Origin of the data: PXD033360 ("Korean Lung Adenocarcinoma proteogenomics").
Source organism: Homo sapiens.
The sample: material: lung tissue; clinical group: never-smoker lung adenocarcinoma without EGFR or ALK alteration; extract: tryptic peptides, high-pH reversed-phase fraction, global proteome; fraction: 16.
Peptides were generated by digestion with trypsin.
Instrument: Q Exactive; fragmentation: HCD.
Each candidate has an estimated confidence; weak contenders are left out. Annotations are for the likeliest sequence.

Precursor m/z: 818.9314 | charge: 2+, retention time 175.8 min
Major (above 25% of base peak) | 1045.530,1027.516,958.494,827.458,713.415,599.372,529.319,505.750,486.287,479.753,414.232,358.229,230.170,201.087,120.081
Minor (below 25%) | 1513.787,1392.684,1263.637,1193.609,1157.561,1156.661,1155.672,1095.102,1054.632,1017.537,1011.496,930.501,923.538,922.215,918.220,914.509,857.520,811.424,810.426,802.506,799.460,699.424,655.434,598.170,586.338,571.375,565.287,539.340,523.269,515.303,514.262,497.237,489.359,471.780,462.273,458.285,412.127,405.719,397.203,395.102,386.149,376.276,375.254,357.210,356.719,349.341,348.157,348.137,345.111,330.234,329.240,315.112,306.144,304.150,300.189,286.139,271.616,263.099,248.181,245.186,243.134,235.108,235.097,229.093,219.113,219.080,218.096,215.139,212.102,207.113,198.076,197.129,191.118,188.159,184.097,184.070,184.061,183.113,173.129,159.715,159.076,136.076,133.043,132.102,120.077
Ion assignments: Imm-F (120.081); y1 (132.102); internal FA-CO (191.118); internal AE (201.087); internal SF-CO (207.113); internal EI-CO (215.139); internal MS (219.080); internal FA (219.113); internal NN (229.093); cleaved tag (230.170); internal SF (235.108); internal EI (243.134); y2 (245.186); internal SFA (306.144); a1 (330.234); internal FAE (348.157); b1 (358.229); b2 (486.287); a3 (571.375); b3 (599.372); b4 (713.415); a5 (799.460); p-NH3++ (810.426); b5 (827.458); a6 (930.501); b6 (958.494); a7 (1017.537); b7-H2O (1027.516); b7 (1045.530); b9 (1263.637); b10 (1392.684)
Possible peptides:
1) (tmt)-QQLNNMSFAEII [0.99]
Modifications: a TMT 6/10/11-plex tag on the N-terminus; Chemical formula: C69[13C]4H118N17[15N]O22S; Monoisotopic mass: 1635.8493 Da; Precursor mass error: -0.7 ppm; Intensity explained: 59%; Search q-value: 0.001; Organism: Homo sapiens; Residues the ladder does not order: F8-A9